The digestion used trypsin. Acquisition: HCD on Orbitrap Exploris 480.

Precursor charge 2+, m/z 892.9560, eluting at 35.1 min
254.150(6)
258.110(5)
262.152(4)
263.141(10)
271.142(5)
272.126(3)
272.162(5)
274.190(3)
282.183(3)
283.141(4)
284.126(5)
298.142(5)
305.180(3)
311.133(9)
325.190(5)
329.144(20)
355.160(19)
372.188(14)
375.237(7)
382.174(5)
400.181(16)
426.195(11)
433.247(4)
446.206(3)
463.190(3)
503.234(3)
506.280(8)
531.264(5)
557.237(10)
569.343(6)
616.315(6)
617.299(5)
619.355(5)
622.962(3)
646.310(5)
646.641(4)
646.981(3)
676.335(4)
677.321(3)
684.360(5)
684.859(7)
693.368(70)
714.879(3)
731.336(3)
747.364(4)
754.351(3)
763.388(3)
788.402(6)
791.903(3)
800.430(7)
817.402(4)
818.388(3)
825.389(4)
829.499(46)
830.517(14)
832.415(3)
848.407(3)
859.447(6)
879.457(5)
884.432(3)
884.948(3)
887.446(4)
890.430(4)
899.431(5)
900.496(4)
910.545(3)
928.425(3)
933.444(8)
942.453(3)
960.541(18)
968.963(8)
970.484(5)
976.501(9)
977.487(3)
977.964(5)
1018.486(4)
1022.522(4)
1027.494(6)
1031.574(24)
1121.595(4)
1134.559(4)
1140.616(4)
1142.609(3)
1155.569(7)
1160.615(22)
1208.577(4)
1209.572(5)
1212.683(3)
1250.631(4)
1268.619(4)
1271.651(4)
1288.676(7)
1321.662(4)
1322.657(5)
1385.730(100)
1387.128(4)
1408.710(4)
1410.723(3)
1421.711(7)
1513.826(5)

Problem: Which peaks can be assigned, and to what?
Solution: 262.152 (y2), 375.237 (y3), 506.280 (y4), 619.355 (y5), 829.499 (y7), 960.541 (y8), 1031.574 (y9), 1160.615 (y10), 1288.676 (y11), 1385.730 (y12), 693.368 (y12(2+)), 272.126 (b3), 329.144 (b4), 400.181 (b5), 754.351 (b8), 825.389 (b9), 1142.609 (y10-H2O), 1271.651 (y11-NH3), 684.360 (y12-H2O(2+)), 684.859 (y12-NH3(2+)), 311.133 (b4-H2O), 382.174 (b5-H2O), 372.188 (a5), 884.432 (precursor-NH3(2+)), 258.110 (int(QE)), 355.160 (int(PQE)), 557.237 (int(PQEAM))

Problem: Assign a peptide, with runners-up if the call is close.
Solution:
1) AAEGAPQEAMPLLMLSR | secure

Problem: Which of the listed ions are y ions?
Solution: y2, y3, y4, y5, y7, y8, y9, y10, y11 and y12.

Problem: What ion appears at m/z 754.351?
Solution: m/z 754.351 = b8; the first 8 residues (AAEGAPQE), charge 1+.